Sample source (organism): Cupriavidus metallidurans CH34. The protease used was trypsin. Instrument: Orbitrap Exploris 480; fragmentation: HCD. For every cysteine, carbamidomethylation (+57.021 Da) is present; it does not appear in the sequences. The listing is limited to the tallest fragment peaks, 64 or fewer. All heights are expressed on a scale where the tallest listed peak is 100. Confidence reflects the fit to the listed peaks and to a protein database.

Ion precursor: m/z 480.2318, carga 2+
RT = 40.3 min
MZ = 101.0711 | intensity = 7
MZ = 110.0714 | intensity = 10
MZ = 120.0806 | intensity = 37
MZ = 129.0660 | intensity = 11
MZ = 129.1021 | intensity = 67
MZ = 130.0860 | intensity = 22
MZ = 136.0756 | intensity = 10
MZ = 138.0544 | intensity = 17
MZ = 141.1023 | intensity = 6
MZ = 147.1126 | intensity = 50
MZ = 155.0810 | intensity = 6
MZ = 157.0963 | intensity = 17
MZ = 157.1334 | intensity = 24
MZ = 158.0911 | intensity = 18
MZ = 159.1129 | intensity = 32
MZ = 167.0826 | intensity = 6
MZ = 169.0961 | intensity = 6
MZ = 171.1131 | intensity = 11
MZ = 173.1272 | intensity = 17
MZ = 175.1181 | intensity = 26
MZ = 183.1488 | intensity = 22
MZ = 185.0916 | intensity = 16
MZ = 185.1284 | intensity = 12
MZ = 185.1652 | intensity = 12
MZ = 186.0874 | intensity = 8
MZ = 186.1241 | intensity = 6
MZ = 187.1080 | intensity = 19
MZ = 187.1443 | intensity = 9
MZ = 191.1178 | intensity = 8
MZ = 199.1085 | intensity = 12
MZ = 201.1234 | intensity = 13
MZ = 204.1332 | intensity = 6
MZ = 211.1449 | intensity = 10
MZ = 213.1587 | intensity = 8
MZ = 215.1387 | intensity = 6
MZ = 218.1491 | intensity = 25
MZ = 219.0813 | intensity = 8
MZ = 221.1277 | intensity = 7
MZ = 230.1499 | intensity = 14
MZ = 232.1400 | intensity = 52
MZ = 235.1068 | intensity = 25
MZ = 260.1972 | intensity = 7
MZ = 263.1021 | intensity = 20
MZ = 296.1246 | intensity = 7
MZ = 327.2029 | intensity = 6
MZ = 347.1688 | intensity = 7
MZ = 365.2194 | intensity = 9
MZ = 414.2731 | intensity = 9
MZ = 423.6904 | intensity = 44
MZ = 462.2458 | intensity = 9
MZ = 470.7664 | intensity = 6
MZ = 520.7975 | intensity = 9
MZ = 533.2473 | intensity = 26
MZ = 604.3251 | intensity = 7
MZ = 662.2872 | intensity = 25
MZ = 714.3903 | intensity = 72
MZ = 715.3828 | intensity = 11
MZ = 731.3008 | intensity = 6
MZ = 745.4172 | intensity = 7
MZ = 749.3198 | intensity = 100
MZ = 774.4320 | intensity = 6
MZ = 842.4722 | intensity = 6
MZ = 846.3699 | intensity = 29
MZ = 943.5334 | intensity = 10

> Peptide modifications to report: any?
Negative.

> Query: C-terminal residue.
Arginine, i.e. R.

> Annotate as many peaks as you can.
175.1181 = y1 +R; 232.1400 = y2 +G; 347.1688 = y3 +D; 533.2473 = y4 +W; 662.2872 = y5 +E; 749.3198 = y6 +S; 846.3699 = y7 +P; 423.6904 = y7++; 211.1449 = b2 +LP; 158.0911 = y1-NH3; 731.3008 = y6-H2O; 183.1488 = a2

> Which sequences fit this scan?
* LPSEWDGR - high, 99%

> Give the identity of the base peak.
Assignment for m/z 749.3198: y6, i.e. the last 6 residues (SEWDGR), charge 1+.

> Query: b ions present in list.
b2.